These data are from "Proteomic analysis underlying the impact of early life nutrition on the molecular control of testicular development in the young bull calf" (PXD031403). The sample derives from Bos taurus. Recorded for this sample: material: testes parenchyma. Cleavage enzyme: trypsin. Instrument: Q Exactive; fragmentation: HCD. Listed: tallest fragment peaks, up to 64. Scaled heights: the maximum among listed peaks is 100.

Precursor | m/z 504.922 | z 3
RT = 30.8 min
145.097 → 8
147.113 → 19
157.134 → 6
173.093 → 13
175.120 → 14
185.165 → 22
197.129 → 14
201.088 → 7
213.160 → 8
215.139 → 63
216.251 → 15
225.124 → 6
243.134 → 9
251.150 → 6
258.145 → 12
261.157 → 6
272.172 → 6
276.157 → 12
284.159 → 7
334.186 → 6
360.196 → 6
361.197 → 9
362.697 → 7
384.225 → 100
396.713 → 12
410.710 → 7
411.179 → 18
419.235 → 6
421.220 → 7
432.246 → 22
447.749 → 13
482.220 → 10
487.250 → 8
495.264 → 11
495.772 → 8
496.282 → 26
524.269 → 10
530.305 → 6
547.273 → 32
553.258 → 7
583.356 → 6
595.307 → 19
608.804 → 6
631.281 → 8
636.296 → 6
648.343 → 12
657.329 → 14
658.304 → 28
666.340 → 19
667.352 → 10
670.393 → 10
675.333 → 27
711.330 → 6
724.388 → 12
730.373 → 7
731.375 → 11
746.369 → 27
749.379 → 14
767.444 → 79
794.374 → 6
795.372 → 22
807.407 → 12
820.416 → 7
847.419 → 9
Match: LC[Carbamidomethyl]HLAATAQDGVEK 0.99
Molecular formula: C63H105N19O22S | Matched intensity: 32% | Bonds covered: 10 of 13 | Measured neutral mass: 1511.744 Da
Matched peaks: 547.27 = y(5), 658.30 = y(6)-NH3, 746.37 = y(7), 675.33 = y(6), 432.25 = y(4), 666.34 = b(6), 595.31 = b(5), 147.11 = y(1), 411.18 = b(3), 749.38 = b(7)-H2O, 657.33 = y(6)-H2O, 258.15 = y(2)-H2O, 276.16 = y(2), 524.27 = b(4), 482.22 = internal-C[Carbamidomethyl]HLA, 847.42 = y(8), 410.71 = b(8)-H2O++, 820.42 = b(8)-H2O